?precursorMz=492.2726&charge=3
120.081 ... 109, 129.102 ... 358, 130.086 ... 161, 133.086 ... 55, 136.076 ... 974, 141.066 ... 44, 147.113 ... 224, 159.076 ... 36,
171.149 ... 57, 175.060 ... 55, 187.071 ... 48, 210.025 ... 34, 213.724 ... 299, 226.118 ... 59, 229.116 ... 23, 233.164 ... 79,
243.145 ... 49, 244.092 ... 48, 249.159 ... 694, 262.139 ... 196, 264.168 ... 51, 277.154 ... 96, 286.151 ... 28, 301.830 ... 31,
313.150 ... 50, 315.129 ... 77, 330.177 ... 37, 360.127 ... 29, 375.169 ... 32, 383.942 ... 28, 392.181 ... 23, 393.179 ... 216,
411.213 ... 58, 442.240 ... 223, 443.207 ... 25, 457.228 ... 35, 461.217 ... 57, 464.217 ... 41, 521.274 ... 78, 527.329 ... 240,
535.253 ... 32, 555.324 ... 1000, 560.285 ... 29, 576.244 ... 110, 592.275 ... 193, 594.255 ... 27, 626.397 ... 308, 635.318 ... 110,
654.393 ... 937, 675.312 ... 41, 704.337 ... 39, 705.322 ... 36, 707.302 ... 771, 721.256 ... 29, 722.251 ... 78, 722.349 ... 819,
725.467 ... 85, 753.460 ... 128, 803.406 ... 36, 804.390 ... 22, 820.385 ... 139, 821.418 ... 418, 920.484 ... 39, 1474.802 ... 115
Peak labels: [(147.113, "y1 +K"), (262.139, "y2 +D"), (393.179, "y3 +M"), (521.274, "y4 +K"), (635.318, "y5 +N"), (722.349, "y6 +S"), (821.418, "y7 +V"), (411.213, "y7^2"), (920.484, "y8 +V"), (286.151, "b2 +ER"), (442.240, "b4 +VG"), (555.324, "b5 +I"), (654.393, "b6 +V"), (753.460, "b7 +V"), (129.102, "y1-H2O"), (130.086, "y1-NH3"), (375.169, "y3-H2O"), (704.337, "y6-H2O"), (705.322, "y6-NH3"), (803.406, "y7-H2O"), (804.390, "y7-NH3"), (527.329, "a5"), (626.397, "a6"), (725.467, "a7"), (1474.802, "precursor"), (243.145, "NK internal"), (330.177, "SNK internal"), (461.217, "SNKM internal")]
Best match: ERVGIVVSNKMDK
Est. probability: 99%
PTMs: none | Theoretical neutral mass: 1473.7973 Da | Precursor mass error: -0.9 ppm | Explained intensity: 57% | Backbone bonds with an ion: 10 of 12 | From protein: Small ribosomal subunit protein uS17 (rpsQ, P73311) | Residues: 5-17 | Protein's organism: Synechocystis sp. | Observed mass: 1473.796 Da

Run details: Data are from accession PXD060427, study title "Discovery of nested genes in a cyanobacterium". The sample was sourced from Synechocystis sp. PCC 6803. High-density culture, rhamnose induction 24 h, bead lysis, DDM solubilisation, anti-FLAG M2 co-IP, FLAG peptide elution; Lys-C/trypsin digestion, StageTip cleanup; EASY-nLC 1200 C18 36 min gradient, Q Exactive HF DDA top7 HCD. Sample conditions: strain: PCC 6803 wild type; material: cells; genotype: wild type carrying rhamnose-inducible FLAG-tagged protein plasmid; medium: CD medium, high-density cultivation; time: 24 h after rhamnose induction; extract: anti-FLAG co-immunoprecipitation eluate. Digest: trypsin. Which instrument? Q Exactive HF. These are deconvoluted peaks, so an ion of higher charge, the precursor included, can appear at its 1+ m/z.